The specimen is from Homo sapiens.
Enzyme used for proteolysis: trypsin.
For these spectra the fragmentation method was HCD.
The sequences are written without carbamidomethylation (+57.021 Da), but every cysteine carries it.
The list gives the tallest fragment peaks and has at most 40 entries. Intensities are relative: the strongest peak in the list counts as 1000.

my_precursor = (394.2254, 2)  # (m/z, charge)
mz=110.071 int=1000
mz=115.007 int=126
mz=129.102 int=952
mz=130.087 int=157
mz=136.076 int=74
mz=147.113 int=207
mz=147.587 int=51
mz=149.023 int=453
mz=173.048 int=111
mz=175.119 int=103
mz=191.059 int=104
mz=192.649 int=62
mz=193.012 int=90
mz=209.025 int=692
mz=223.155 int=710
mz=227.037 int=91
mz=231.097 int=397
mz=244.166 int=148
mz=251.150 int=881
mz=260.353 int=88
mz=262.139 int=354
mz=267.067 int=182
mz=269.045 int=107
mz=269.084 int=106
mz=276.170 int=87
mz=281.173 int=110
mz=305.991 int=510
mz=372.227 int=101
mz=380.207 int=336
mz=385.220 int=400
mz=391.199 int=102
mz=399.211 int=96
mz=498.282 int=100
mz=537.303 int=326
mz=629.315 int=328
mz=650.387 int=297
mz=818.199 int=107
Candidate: HLFKDK
Chance of being right: 75%
Lower-ranked matches: HIFKDK (20%)
I/L variants: identical fragment masses.
Fragment ions, taking the likeliest candidate:
ion	m/z
y1 +K	147.113
y2 +D	262.139
y4 +FK	537.303
y5 +L	650.387
b2 +HL	251.150
y1-H2O	129.102
y1-NH3	130.087
y3-H2O	372.227
b3-H2O	380.207
a2	223.155
precursor-H2O++	385.220
int(FK)	276.170
int(FKD)	391.199
imm H	110.071